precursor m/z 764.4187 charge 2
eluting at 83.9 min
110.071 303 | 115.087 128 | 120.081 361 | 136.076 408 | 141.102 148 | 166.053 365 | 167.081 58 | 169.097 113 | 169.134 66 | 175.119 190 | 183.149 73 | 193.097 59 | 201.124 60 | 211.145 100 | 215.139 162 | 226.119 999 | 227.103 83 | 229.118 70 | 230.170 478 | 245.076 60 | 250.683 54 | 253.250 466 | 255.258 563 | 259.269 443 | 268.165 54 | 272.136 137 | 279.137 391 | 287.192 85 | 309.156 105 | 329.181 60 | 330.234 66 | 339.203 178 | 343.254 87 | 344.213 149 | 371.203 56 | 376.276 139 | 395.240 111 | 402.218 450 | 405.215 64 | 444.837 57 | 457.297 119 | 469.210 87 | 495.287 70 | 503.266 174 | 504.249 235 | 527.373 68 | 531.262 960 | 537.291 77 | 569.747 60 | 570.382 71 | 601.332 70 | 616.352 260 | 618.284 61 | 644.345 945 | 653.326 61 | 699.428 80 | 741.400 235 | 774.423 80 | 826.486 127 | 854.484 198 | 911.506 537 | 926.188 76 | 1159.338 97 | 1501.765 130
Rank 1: [+229.1629]-GDELPLGIPQLM[+15.9949]
Match probability: 99%
Intensity explained: 45%
Backbone bonds with an ion: 10 of 11
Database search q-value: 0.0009
Source protein: Oil body-associated protein 1A (KIW84_052913, A0A9D4WRN6)
Protein positions: 152-163
Species: Pisum sativum
Cleavage: one end was not made by the enzyme
Assignments: 531.26 is b3 | 644.35 is b4 | 911.51 is b7 | 230.17 is cleaved tag | 402.22 is b2 | 279.14 is y2 | 166.05 is y1 | 616.35 is a4 | 741.40 is b5 | 504.25 is y4 | 854.48 is b6 | 339.20 is internal IPQ | 503.27 is a3 | 215.14 is y2-CH4SO | 826.49 is a6 | 287.19 is b1 | 268.17 is internal PLG

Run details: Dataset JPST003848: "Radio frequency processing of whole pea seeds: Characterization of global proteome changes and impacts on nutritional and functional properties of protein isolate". Species sampled: Lathyrus oleraceus subsp. oleraceus. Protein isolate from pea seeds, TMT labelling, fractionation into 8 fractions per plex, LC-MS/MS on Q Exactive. Experimental condition: material: seed protein isolate. The protease here was trypsin. Tandem mass spectra were obtained on Q Exactive.